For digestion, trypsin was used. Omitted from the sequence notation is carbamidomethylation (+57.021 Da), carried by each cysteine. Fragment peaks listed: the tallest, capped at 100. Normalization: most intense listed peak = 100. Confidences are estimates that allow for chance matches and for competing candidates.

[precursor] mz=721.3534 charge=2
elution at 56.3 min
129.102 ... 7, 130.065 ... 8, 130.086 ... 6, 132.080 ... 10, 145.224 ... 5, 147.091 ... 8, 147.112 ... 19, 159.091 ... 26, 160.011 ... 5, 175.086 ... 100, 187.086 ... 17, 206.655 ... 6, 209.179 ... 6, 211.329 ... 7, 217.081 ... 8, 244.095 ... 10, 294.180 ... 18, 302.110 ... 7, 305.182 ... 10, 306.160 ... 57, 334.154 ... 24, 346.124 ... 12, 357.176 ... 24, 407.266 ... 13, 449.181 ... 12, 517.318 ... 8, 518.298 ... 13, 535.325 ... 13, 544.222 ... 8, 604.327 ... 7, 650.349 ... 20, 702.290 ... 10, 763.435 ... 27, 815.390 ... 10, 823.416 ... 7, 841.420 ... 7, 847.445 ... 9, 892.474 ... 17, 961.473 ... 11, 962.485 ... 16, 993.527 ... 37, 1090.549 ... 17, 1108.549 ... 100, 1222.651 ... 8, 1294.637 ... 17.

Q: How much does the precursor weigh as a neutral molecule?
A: Subtract 1.00728 from the m/z and multiply the result by 2: 1440.692 Da.

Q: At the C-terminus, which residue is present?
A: The residue is lysine (K).

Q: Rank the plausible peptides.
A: FWDTELDQLFK 0.99

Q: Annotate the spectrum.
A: 129.102 y1-H2O, 130.086 y1-NH3, 147.112 y1, 159.091 W immonium, 217.081 internal DT, 244.095 internal DQ, 294.180 y2, 306.160 a2, 334.154 b2, 346.124 internal DTE, 357.176 internal LDQ, 407.266 y3, 449.181 b3, 518.298 y4-NH3, 535.325 y4, 650.349 y5, 763.435 y6, 892.474 y7, 993.527 y8, 1090.549 y9-H2O, 1108.549 y9, 1294.637 y10

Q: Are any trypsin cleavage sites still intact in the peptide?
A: Missed sites: 0.

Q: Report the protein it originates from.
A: Exocyst complex component EXO84 (EXO84, P38261), residues 320 to 330.